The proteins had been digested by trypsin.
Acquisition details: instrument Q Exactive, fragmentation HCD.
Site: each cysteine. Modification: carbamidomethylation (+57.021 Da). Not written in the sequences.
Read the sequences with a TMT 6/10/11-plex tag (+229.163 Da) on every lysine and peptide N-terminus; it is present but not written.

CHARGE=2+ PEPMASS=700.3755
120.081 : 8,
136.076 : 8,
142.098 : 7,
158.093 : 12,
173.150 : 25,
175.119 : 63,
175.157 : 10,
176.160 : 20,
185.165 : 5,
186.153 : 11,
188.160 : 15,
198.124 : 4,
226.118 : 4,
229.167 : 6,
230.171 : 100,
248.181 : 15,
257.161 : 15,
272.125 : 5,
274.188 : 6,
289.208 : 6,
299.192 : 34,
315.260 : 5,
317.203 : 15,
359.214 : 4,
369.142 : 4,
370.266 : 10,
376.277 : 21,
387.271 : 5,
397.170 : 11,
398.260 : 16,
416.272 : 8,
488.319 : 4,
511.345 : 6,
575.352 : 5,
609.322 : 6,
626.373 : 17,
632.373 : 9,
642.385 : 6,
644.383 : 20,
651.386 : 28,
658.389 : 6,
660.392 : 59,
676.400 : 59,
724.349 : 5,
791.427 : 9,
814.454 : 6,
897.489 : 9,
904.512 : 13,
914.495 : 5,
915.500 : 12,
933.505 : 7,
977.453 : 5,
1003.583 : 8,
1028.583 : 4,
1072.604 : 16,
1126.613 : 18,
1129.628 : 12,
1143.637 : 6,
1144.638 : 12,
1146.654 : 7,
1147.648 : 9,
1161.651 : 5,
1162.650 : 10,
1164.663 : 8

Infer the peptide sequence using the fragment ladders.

Neutral mass 1398.736 Da (precursor m/z 700.3755, 2+).

y series, read from the C-terminus, beginning at water plus a proton (19.018):
y1 175.119: +156.101 = R
y2 274.188: +99.069 = V
y3 387.271: +113.083 = L/I
y4 488.319: +101.048 = T
y5 575.352: +87.033 = S
y6 676.400: +101.048 = T
y7 791.427: +115.027 = D
y8 904.512: +113.085 = L/I
y9 1003.583: +99.071 = V
From the last y ion up to MH+: 396.16 = S(+79.97) with the terminal +229.16

b ladder, starting at 1.007 for a proton, read from the N-terminus:
b1 397.170: +396.163 = S(+79.97) with the terminal +229.16
b3 609.322: +212.152 = a gap that may be L/I + V (this step gives no order)
b4 724.349: +115.027 = D

The matched peptide is S(+79.97)VIDTSTIVR, calculated mass 1398.732 Da. Note that the steps do not separate L from I.

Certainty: 99%
Labelled peaks: [(175.12, "y(1) +R"), (274.19, "y(2) +V"), (387.27, "y(3) +I"), (488.32, "y(4) +T"), (575.35, "y(5) +S"), (676.40, "y(6) +T"), (791.43, "y(7) +D"), (904.51, "y(8) +I"), (1003.58, "y(9) +V"), (397.17, "b(1) +S(+79.97)"), (609.32, "b(3) +VI"), (724.35, "b(4) +D"), (158.09, "y(1)-NH3"), (257.16, "y(2)-NH3"), (658.39, "y(6)-H2O"), (398.26, "b(2)-H3PO4"), (511.35, "b(3)-H3PO4"), (626.37, "b(4)-H3PO4"), (814.45, "b(6)-H3PO4"), (915.50, "b(7)-H3PO4"), (1028.58, "b(8)-H3PO4"), (651.39, "precursor-H3PO4^2"), (230.17, "intact tag")]